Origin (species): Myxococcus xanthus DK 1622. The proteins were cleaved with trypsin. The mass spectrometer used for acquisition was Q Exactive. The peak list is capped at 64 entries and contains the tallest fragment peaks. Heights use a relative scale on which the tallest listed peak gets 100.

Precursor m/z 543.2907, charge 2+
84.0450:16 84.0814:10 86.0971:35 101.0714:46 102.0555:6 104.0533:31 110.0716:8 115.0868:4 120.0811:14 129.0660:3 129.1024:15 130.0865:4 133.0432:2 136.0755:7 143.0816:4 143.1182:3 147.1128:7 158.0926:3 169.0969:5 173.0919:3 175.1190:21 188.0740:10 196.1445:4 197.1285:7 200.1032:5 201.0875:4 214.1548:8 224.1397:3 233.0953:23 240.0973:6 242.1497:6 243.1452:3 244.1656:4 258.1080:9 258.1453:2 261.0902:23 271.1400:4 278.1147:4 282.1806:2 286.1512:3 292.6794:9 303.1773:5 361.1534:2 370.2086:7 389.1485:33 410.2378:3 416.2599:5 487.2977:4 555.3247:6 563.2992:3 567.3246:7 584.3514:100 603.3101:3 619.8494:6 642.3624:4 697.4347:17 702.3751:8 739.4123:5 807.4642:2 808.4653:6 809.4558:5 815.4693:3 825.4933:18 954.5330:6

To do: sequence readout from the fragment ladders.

Precursor (2+) at m/z 543.2907: neutral mass 1084.567 Da.

y-ion ladder, read starting at the C-terminus, from H2O plus a proton (19.018):
y1 175.1190: +156.1012 = R
y2 303.1773: +128.0583 = Q
y3 416.2599: +113.0826 = L/I
y4 487.2977: +71.0378 = A
y5 584.3514: +97.0537 = P
y6 697.4347: +113.0833 = L/I
y7 825.4933: +128.0586 = Q
y8 954.5330: +129.0397 = E
MH+ minus the last y ion: 131.04 = M

Take a proton (1.007) as the start and read the b series from the N-terminus:
b2 261.0902: +260.0829 = possibly E + M
b3 389.1485: +128.0583 = Q

The assignment is MEQLPALQR, and calculation gives its mass as 1084.570 Da. Note that the steps do not separate L from I.

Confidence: 99%
Fragment annotation: 84.05 -> Imm-E-H2O | 86.10 -> Imm-L/I | 101.07 -> Imm-Q | 102.06 -> Imm-E | 104.05 -> Imm-M | 158.09 -> y1-NH3 | 169.10 -> internal-PA | 175.12 -> y1 | 214.15 -> internal-QL-CO | 233.10 -> a2 | 240.10 -> internal-EQ-H2O | 242.15 -> internal-QL | 258.11 -> internal-EQ | 261.09 -> b2 | 282.18 -> internal-LPA | 286.15 -> y2-NH3 | 292.68 -> y5 2+ | 303.18 -> y2 | 361.15 -> a3 | 389.15 -> b3 | 410.24 -> internal-QLPA | 416.26 -> y3 | 487.30 -> y4 | 567.32 -> y5-NH3 | 584.35 -> y5 | 697.43 -> y6 | 808.47 -> y7-NH3 | 825.49 -> y7 | 954.53 -> y8
Likely co-fragmented peptide: AAGAIVEEIGR, 2+, precursor 543.30. Ions: 143.08 -> b2 | 200.10 -> b3 | 271.14 -> b4 | 603.31 -> y5 | 702.38 -> y6